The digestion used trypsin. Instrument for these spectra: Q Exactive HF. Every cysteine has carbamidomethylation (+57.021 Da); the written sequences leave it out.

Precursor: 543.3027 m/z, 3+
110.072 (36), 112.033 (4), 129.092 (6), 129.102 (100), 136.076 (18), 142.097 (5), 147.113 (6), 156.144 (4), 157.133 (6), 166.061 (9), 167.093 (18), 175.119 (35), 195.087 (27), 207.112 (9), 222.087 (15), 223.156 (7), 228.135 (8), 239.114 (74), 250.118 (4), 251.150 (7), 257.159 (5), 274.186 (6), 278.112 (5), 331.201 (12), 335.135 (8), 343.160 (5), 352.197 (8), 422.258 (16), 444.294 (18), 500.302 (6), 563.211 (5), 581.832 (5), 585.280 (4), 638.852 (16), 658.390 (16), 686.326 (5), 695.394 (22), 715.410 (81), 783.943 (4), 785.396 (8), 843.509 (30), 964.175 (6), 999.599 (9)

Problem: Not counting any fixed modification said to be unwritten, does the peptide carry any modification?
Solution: No, none to report.

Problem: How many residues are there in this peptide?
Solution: 15 residues.

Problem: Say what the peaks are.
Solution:
110.072	Imm-H
136.076	Imm-Y
175.119	y1
223.156	internal HI-CO
228.135	internal IN
239.114	b2
250.118	internal NY-CO
251.150	internal HI
257.159	y2-NH3
274.186	y2
278.112	internal NY
335.135	internal NYG
343.160	internal GDVA
352.197	b3
422.258	y8 2+
444.294	y4
500.302	y10 2+
581.832	y11 2+
638.852	y12 2+
658.390	y6
686.326	b6
695.394	y13 2+
715.410	y7
785.396	b7
843.509	y8
999.599	y10

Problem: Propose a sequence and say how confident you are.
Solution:
#1 THINYGVKGDVAVVR: 99%

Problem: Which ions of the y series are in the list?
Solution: y1, y2, y4, y6, y7, y8, y10, y11, y12 and y13.